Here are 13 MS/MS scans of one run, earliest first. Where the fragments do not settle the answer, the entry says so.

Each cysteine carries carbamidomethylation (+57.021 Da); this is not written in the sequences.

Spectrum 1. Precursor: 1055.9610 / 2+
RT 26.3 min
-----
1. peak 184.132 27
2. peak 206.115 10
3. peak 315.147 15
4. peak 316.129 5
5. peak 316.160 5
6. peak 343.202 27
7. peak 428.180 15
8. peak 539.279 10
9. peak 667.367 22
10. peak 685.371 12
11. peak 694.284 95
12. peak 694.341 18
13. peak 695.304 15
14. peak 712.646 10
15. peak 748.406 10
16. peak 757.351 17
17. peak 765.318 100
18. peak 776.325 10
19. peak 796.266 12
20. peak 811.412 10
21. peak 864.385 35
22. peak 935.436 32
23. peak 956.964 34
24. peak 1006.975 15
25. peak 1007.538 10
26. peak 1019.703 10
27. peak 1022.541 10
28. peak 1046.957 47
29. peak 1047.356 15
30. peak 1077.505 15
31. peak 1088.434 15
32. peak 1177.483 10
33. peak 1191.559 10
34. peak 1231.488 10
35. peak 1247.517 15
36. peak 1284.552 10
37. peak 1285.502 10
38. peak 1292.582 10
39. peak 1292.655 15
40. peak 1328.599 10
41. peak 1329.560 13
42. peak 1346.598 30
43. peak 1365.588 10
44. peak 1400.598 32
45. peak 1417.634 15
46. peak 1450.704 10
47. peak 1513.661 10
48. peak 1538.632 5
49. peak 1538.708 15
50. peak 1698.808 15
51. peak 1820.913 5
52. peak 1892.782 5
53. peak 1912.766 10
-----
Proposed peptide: QWSGDSGTTNAAAVAPSS(ph)PAR
Confidence: 80%
Other possibilities: QWSGDSGTTNAAAVAPS(ph)SPAR, probability 10%
Neutral mass: 2109.907 Da
Marked peaks (best match): 765.318 y7 | 694.284 y6 | 1046.957 precursor-18^2 | 864.385 y8 | 935.436 y9 | 1400.598 b15-17 | 1346.598 b14 | 315.147 b2 | 1006.975 precursor-98^2 | 1077.505 y11 | 1088.434 b11-17 | 1247.517 b13 | 1417.634 b15 | 1698.808 y19-98 | 1329.560 b14-17 | 1191.559 y12 | 1292.582 y13 | 1328.599 b14-18

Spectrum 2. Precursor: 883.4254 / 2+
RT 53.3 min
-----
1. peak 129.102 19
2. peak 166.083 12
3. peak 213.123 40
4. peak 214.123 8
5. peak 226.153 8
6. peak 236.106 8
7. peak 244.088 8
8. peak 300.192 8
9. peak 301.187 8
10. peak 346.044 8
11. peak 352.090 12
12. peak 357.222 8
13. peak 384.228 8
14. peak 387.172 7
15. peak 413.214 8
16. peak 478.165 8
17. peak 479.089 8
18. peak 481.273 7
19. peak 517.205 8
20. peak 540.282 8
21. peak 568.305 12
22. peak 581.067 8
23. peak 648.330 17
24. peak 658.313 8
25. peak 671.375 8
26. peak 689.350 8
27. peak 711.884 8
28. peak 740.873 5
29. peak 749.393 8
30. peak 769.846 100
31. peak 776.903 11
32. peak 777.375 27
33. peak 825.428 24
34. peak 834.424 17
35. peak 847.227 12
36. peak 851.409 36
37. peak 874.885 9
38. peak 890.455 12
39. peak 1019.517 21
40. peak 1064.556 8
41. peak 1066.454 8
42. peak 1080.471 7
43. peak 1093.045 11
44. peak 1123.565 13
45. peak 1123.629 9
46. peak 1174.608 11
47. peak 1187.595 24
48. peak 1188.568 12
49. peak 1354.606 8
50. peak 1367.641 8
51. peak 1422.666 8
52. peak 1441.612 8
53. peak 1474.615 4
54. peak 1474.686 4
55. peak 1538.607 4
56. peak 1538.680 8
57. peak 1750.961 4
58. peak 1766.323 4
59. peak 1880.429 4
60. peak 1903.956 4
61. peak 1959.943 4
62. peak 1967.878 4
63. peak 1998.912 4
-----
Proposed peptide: VKPSS(ph)PAELESLM(ox)GPK
Confidence: 90%
Other possibilities: VKPS(ph)SPAELESLM(ox)GPK, probability 10%
Elemental formula: C73H125N18O28PS
Backbone bonds with an ion: 9 of 15
Neutral mass: 1764.836 Da
Marked peaks (best match): 769.846 y14^2 | 777.375 y7 | 1187.595 y11 | 1019.517 y9 | 129.102 y1-18 | 834.424 precursor-98^2 | 648.330 y6 | 352.090 int. PSS(ph) | 890.455 y8 | 226.153 y2-18 | 301.187 y3 | 1354.606 y12 | 1441.612 y13 | 1538.680 y14 | 481.273 b5-98 | 1474.686 y14-64

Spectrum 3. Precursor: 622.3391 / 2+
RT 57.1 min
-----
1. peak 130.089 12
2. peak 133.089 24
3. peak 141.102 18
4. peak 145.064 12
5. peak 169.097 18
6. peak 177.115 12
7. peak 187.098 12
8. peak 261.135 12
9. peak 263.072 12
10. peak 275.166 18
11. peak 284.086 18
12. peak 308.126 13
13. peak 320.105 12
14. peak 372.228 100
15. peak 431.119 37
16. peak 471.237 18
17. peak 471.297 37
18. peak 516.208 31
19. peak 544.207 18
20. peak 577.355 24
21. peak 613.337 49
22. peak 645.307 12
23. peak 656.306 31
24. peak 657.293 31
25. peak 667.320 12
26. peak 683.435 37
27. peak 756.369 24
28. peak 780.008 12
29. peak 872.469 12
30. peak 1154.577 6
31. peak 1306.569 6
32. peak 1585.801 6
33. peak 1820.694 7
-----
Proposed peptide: QGDM(ox)LLVVPAGK
Confidence: 90%
Elemental formula: C54H94N14O17S
Backbone bonds with an ion: 4 of 11
Neutral mass: 1242.664 Da
Marked peaks: 372.228 y4 | 613.337 precursor-18^2 | 683.435 y7 | 431.119 b4-17 | 471.297 y5 | 657.293 b6-17 | 656.306 b6-18 | 756.369 b7-17 | 141.102 int. PA-28 | 169.097 int. PA | 275.166 y3 | 284.086 b3-17 | 544.207 b5-17 | 130.089 y1-17 | 263.072 int. DM(ox) | 872.469 b8

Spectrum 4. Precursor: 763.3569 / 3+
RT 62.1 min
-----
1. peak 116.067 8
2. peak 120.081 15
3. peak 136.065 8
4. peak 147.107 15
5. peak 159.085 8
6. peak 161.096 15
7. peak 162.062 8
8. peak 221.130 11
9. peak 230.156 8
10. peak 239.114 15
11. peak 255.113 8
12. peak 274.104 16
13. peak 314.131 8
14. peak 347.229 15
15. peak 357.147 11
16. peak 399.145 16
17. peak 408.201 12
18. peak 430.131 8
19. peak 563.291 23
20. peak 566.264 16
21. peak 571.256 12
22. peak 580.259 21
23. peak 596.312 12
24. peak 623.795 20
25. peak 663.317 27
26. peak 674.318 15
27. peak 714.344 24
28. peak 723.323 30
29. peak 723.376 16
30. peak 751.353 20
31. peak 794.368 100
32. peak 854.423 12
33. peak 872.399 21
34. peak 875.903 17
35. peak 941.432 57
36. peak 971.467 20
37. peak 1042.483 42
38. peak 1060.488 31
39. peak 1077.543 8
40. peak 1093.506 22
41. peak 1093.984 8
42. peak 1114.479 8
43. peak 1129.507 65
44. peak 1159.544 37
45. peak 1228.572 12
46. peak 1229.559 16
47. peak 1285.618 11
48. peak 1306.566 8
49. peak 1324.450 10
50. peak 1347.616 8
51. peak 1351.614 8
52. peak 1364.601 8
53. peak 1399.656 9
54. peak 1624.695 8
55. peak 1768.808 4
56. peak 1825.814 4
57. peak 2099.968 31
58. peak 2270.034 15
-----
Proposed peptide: TSGEYLTHNGVSTFACSETVK
Confidence: 99%
Elemental formula: C97H150N26O36S
Backbone bonds with an ion: 11 of 20
Neutral mass: 2287.049 Da
Marked peaks: 794.368 y7 | 1129.507 y10 | 941.432 y8 | 1042.483 y9 | 1159.544 b11 | 2099.968 y19 | 1060.488 b10 | 723.323 y6 | 623.795 b12^2 | 274.104 int. SGE | 1229.559 b12-17 | 120.081 immonium F | 239.114 int. TH | 347.229 y3 | 674.318 b13^2 | 408.201 int. HNGV | 1228.572 y11 | 357.147 b4-18 | 1285.618 y12 | 1399.656 y13 | 1093.984 y20^2 | 1347.616 b13

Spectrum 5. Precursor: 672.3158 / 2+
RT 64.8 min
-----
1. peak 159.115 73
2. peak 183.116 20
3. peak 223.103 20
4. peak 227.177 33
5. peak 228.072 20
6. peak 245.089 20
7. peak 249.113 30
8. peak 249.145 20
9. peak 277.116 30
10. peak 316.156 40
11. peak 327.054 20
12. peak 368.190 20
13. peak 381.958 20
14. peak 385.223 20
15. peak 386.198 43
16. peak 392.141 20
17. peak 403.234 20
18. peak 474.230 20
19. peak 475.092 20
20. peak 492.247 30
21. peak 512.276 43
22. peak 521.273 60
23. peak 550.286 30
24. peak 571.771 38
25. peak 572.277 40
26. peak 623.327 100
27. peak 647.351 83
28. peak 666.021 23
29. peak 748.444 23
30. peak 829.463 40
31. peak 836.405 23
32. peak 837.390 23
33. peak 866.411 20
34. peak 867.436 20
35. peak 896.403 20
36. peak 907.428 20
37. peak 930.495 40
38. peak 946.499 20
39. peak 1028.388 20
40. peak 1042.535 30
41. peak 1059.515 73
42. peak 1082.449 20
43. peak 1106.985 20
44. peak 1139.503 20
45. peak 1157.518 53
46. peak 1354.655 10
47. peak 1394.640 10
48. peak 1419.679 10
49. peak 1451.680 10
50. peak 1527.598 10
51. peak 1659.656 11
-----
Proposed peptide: SVETLS(ph)PFQQK
Confidence: 95%
Elemental formula: C56H91N14O22P
Backbone bonds with an ion: 4 of 10
Neutral mass: 1342.617 Da
Marked peaks: 623.327 precursor-98^2 | 647.351 y5 | 159.115 a2 | 1157.518 y9 | 386.198 y3-17 | 512.276 b5-18 | 316.156 b3 | 829.463 y7-98 | 930.495 y8-98 | 403.234 y3 | 1139.503 y9-18

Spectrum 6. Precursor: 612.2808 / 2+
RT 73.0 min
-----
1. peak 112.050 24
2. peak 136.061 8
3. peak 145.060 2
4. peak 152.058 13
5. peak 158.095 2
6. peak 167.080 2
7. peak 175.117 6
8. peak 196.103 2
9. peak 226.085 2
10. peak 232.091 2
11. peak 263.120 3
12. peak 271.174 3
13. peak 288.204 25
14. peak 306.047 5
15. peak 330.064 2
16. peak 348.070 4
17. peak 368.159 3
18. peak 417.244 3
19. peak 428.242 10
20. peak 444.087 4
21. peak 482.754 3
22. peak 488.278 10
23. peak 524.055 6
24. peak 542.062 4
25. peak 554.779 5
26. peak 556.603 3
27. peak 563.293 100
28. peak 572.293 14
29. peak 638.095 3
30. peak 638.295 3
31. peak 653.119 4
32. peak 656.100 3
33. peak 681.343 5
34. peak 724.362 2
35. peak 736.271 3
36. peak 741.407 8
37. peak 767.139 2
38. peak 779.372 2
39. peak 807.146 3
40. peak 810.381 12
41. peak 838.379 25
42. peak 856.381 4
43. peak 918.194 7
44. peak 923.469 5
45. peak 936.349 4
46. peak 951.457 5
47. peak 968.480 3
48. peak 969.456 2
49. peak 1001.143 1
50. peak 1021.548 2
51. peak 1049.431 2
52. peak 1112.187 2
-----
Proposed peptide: SGGS(ph)PNRAELR
Confidence: 98%
Elemental formula: C45H79N18O20P
Backbone bonds with an ion: 6 of 10
Neutral mass: 1222.547 Da
Marked peaks: 563.293 precursor-98^2 | 838.379 b9-98 | 288.204 y2 | 428.242 y7^2 | 488.278 y4 | 175.117 y1 | 951.457 b10-98 | 936.349 b9 | 271.174 y2-17 | 417.244 y3 | 638.295 b7-98 | 736.271 b7 | 145.060 b2 | 1049.431 b10

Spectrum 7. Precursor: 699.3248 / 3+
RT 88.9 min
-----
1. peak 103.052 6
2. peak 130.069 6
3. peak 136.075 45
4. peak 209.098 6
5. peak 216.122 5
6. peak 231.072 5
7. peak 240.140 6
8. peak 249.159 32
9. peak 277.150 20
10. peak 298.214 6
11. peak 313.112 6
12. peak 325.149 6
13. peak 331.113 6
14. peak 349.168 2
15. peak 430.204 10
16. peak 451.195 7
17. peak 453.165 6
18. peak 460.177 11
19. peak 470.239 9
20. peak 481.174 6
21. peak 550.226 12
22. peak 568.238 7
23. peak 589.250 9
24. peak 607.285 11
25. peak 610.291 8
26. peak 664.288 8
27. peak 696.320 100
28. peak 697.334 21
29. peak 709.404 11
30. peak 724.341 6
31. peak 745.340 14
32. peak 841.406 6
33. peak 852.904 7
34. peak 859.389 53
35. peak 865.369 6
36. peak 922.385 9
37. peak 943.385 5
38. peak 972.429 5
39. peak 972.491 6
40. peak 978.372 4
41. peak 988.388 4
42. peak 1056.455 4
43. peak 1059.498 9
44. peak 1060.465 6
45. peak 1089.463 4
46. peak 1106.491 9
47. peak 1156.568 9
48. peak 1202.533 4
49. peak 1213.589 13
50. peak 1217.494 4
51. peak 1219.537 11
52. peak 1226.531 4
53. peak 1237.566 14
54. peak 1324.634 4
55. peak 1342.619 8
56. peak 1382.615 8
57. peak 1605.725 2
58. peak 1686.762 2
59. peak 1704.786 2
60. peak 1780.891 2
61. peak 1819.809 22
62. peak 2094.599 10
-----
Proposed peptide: YLDNTFEGPSLYPEDHAK
Confidence: 99%
Elemental formula: C95H134N22O32
Backbone bonds with an ion: 11 of 17
Neutral mass: 2094.953 Da
Marked peaks: 696.320 y6 | 859.389 y7 | 136.075 immonium Y | 249.159 a2 | 1819.809 y16 | 277.150 b2 | 1237.566 b11 | 745.340 y13^2 | 1213.589 y11 | 550.226 int. PEDHA | 607.285 y11^2 | 430.204 y7^2 | 1059.498 y9 | 1106.491 b10-18 | 922.385 b8-18 | 470.239 y4 | 1156.568 y10 | 1342.619 y12 | 1382.615 b12-18 | 852.904 y15^2 | 865.369 b7-18 | 972.491 y8 | 1324.634 y12-18 | 1686.762 y15-18 | 1704.786 y15

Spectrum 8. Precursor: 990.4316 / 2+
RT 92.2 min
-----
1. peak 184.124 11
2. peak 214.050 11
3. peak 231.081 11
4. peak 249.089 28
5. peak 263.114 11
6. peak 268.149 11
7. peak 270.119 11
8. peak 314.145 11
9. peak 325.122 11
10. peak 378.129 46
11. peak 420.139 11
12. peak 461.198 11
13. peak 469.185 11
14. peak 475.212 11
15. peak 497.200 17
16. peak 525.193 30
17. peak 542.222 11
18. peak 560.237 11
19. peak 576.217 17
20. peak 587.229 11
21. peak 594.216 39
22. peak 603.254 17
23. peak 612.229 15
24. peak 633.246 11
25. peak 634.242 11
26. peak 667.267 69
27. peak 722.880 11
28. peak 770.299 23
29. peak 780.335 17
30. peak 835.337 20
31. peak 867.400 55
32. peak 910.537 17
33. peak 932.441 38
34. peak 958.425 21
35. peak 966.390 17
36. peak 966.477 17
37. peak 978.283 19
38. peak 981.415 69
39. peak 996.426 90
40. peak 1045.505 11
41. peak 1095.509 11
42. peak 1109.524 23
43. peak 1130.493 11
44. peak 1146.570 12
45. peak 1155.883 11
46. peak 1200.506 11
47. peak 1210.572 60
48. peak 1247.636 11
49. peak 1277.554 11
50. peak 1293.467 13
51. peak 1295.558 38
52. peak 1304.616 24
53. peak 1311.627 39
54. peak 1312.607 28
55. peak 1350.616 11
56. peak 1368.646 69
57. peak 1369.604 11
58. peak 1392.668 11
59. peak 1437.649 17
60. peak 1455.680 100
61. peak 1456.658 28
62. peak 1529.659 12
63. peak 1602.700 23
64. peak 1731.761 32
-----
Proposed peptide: TM(ox)EFSGTTIESLSM(ox)EER
Confidence: 99%
Elemental formula: C80H130N20O34S2
Backbone bonds with an ion: 11 of 16
Neutral mass: 1978.849 Da
Marked peaks: 1455.680 y13 | 996.426 y8 | 667.267 y5 | 981.415 precursor-18^2 | 1368.646 y12 | 1210.572 y10 | 867.400 y7 | 378.129 b3 | 594.216 b5-18 | 1311.627 y11 | 1295.558 b12-18 | 1731.761 y15 | 525.193 b4 | 249.089 b2 | 1602.700 y14 | 770.299 b7 | 1109.524 y9 | 958.425 precursor-64^2 | 1437.649 y13-18 | 612.229 b5 | 1529.659 b14-18 | 231.081 b2-18 | 461.198 b4-64 | 1045.505 y9-64 | 1200.506 b11 | 1350.616 y12-18

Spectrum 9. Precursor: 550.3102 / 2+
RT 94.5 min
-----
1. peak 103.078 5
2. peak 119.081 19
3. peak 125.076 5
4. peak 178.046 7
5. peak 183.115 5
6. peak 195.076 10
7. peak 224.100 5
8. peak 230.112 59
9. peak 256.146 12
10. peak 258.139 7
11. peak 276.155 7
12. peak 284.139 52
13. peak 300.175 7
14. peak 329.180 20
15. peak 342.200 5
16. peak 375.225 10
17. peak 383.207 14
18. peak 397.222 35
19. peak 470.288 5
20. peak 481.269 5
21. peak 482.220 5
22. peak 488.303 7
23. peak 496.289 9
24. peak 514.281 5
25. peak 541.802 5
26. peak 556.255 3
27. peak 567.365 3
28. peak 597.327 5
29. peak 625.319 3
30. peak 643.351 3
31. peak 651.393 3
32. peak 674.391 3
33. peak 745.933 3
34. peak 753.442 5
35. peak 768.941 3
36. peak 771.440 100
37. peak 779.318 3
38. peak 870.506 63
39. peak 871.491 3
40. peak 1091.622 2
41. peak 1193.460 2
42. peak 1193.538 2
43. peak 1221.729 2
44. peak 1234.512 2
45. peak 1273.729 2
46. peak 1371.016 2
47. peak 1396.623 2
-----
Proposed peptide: TQVPWLVEK
Confidence: 99%
Elemental formula: C52H82N12O14
Backbone bonds with an ion: 6 of 8
Neutral mass: 1098.606 Da
Marked peaks: 771.440 y6 | 870.506 y7 | 230.112 b2 | 284.139 int. PW | 397.222 int. PWL | 329.180 b3 | 383.207 int. VPW | 375.225 y3 | 496.289 int. VPWL | 276.155 y2 | 488.303 y4 | 342.200 int. LVE | 541.802 precursor-17^2 | 753.442 y6-18 | 674.391 y5

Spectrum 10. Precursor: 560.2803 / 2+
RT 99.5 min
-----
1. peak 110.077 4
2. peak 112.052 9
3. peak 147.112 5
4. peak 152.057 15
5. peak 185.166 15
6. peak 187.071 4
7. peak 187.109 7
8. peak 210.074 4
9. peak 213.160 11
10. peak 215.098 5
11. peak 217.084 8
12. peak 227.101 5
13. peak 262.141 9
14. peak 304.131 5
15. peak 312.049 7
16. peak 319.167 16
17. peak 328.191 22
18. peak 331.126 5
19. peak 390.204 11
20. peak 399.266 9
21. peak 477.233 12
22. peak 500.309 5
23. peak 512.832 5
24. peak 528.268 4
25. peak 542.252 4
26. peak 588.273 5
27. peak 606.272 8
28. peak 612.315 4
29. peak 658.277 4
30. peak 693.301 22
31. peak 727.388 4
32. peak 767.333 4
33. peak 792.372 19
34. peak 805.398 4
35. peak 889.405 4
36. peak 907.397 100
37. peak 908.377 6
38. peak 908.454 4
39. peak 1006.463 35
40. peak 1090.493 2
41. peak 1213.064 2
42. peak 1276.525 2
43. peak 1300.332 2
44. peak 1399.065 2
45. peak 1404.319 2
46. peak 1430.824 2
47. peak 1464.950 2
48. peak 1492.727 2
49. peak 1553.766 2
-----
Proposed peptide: IVDVSESAGDK
Confidence: 99%
Elemental formula: C46H78N12O20
Backbone bonds with an ion: 10 of 10
Neutral mass: 1118.546 Da
Marked peaks: 907.397 y9 | 1006.463 y10 | 328.191 b3 | 693.301 y7 | 792.372 y8 | 319.167 y3 | 185.166 a2 | 477.233 y5 | 213.160 b2 | 390.204 y4 | 262.141 y2 | 217.084 int. SE | 606.272 y6 | 187.109 int. VS | 147.112 y1 | 331.126 int. SAGD | 588.273 y6-18 | 889.405 y9-18

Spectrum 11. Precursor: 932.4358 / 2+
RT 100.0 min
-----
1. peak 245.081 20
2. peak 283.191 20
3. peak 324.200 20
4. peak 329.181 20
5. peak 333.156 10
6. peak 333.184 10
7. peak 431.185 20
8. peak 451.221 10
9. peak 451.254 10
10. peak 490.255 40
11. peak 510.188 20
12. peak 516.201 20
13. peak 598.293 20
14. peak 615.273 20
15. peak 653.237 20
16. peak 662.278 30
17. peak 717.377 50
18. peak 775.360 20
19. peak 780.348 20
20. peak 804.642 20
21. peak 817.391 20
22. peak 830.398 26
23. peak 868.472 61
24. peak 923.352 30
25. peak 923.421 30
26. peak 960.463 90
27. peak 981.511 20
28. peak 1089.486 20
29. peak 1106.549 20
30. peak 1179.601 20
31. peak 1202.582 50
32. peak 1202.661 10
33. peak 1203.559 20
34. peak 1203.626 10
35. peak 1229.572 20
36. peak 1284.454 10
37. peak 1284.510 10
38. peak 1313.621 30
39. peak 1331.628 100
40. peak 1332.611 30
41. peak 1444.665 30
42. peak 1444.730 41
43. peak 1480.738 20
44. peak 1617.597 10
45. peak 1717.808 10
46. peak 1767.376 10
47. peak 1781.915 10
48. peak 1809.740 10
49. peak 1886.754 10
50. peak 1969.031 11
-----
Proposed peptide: GM(ox)SQLELEDQVQDDLK
Confidence: 99%
Elemental formula: C76H126N20O32S
Backbone bonds with an ion: 8 of 15
Neutral mass: 1862.857 Da
Marked peaks: 1331.628 y11 | 960.463 y8 | 1202.582 y10 | 717.377 y6 | 1444.730 y12 | 490.255 y4 | 923.421 precursor-18^2 | 662.278 b6 | 1313.621 y11-18 | 830.398 y14^2 | 329.181 int. SQL | 775.360 b7 | 1089.486 y9

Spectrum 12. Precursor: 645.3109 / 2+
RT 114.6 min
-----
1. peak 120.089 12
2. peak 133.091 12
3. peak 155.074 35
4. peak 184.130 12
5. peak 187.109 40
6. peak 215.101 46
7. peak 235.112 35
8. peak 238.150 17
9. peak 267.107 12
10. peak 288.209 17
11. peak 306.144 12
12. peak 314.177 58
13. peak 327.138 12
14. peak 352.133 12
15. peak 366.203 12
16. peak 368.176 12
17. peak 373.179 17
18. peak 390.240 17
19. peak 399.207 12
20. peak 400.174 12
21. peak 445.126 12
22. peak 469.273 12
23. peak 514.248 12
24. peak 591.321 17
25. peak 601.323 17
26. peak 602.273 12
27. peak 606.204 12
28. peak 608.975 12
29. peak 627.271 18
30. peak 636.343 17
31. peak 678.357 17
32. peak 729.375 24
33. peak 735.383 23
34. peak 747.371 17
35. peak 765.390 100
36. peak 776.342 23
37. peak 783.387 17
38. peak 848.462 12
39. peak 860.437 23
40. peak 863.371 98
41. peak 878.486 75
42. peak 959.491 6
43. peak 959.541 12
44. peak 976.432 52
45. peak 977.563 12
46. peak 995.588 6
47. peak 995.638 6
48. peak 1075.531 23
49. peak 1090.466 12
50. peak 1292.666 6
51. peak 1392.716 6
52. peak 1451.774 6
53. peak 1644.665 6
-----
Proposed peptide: DVVLSSSS(ph)FLR
Confidence: 90%
Other possibilities: DVVLSSS(ph)SFLR, probability 10%
Elemental formula: C53H89N14O21P
Backbone bonds with an ion: 7 of 10
Neutral mass: 1288.607 Da
Marked peaks (best match): 765.390 y7-98 | 863.371 y7 | 878.486 y8-98 | 314.177 b3 | 976.432 y8 | 215.101 b2 | 187.109 a2 | 776.342 y6 | 1075.531 y9 | 288.209 y2 | 591.321 y5-98 | 601.323 b6 | 678.357 y6-98 | 602.273 y4 | 977.563 y9-98

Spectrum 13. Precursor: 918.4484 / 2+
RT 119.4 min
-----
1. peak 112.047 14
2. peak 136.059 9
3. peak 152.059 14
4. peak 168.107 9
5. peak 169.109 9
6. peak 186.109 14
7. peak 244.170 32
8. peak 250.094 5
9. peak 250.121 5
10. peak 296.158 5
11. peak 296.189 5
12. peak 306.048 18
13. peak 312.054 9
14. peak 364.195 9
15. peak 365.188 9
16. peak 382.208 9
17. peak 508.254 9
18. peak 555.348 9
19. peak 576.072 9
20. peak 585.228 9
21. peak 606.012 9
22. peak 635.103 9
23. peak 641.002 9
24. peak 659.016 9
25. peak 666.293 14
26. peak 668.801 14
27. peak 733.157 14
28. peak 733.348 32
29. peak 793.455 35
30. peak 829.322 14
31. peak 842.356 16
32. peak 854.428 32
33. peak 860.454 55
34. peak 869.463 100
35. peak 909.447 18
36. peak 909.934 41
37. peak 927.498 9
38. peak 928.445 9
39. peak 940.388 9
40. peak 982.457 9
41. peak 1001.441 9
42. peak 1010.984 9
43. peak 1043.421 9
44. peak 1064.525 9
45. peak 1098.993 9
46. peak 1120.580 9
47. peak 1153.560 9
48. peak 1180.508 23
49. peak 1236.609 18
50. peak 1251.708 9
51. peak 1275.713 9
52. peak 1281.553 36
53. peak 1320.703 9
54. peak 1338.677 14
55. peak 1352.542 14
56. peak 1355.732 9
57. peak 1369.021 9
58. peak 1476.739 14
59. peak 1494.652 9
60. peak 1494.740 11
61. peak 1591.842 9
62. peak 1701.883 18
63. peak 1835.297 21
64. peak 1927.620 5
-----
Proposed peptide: KLEIATHNSGSLSSS(ph)PK
Confidence: 70%
Other possibilities: KLEIATHNSGSLSS(ph)SPK, probability 15%; KLEIATHNSGSLS(ph)SSPK, probability 15%
Neutral mass: 1834.882 Da
Marked peaks (best match): 869.463 precursor-98^2 | 909.934 precursor-17^2 | 1281.553 y12 | 793.455 b7 | 733.348 y14^2 | 244.170 y2 | 1180.508 y11 | 909.447 precursor-18^2 | 842.356 y8 | 1338.677 b13 | 1494.740 b15-98 | 555.348 b5 | 585.228 y5 | 1043.421 y10 | 1120.580 b11-18 | 1320.703 b13-18

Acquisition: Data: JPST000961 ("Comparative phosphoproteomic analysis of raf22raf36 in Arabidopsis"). Organism: Arabidopsis thaliana. Proteins were proteolysed with trypsin. Instrument of acquisition: TripleTOF 5600.